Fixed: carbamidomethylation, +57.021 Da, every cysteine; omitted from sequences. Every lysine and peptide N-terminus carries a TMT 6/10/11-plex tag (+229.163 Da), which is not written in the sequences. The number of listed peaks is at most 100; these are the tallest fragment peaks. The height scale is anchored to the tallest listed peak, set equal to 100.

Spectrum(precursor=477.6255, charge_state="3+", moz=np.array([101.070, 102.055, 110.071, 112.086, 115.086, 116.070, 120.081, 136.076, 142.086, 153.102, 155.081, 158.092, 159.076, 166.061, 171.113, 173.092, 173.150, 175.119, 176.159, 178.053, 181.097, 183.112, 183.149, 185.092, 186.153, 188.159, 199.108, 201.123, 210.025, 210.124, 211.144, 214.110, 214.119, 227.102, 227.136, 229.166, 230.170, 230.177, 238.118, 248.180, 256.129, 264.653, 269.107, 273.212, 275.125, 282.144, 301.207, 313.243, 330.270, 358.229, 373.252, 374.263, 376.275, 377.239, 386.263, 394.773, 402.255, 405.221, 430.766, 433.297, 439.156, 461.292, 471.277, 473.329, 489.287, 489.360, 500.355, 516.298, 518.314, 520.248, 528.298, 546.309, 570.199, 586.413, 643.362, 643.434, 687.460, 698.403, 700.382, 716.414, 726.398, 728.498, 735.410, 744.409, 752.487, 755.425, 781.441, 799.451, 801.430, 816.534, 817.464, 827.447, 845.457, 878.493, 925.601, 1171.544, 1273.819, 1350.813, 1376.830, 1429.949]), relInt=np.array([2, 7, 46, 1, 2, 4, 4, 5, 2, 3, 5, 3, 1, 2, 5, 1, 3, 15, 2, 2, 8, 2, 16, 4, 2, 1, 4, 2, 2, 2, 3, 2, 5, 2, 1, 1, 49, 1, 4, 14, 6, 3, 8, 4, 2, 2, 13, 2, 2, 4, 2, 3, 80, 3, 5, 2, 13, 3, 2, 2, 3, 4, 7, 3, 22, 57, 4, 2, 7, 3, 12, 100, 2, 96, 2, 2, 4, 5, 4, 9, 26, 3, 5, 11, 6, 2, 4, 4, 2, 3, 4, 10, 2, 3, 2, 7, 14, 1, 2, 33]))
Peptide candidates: {"ATSGPTTPLK": 0.99}
Modified residues: only the fixed ones | Monoisotopic mass: 1429.8546 Da | Error: +0.0 ppm | Matched intensity: 66% | Cleavages seen: 9 of 9 | Protein: Uncharacterized protein C6orf132 (C6orf132, Q5T0Z8) | Organism: Homo sapiens | Neutral mass: 1429.855 Da
Ions assigned:
- 155.081: GP internal
- 171.113: PT-CO internal
- 181.097: PT-H2O internal
- 183.149: PL-CO internal
- 199.108: PT internal
- 211.144: PL internal
- 230.170: whole tag
- 238.118: GPT-H2O internal
- 256.129: GPT internal
- 273.212: a1
- 301.207: b1
- 374.263: a2
- 376.275: y1
- 402.255: b2
- 461.292: a3
- 471.277: b3-H2O
- 489.287: b3
- 489.360: y2
- 518.314: a4
- 528.298: b4-H2O
- 546.309: b4
- 586.413: y3
- 643.362: b5
- 687.460: y4
- 716.414: a6
- 726.398: b6-H2O
- 744.409: b6
- 817.464: a7
- 827.447: b7-H2O
- 845.457: b7

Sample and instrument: The sample analysed here came from Homo sapiens. Conditions of this sample: material: esophageal biopsy; multiplexed: Barrett's esophagus, paired adjacent normal and non-Barrett's control biopsies. The peptides result from digestion with trypsin. MS/MS acquired on Q Exactive HF-X. Multiply charged fragments may be listed at their singly charged m/z, since the data were charge-deconvoluted.